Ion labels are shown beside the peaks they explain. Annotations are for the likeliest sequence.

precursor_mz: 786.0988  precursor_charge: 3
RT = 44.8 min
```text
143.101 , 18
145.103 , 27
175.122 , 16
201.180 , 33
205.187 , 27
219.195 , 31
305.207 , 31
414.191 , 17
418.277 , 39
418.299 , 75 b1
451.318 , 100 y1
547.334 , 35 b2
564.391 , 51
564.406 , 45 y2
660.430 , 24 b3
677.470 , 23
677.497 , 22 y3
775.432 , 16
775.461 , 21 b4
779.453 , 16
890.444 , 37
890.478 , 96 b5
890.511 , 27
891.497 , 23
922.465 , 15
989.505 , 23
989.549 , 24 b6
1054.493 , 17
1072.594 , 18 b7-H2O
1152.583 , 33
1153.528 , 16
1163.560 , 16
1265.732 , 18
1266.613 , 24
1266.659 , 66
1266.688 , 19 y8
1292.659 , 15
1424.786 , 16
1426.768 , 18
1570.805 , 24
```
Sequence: (itraq8)-LELDDVTSNMEQIIK(itraq8)
How sure: very high
Mass error: -3.0 ppm
Intensity explained: 39%
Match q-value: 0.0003
Order not fixed by the main ion series: S8-Q12

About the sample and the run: Taxonomy: Felis catus. Experimental condition: time: 7 days post-infection. enzyme=trypsin. MS/MS acquired on TripleTOF 5600.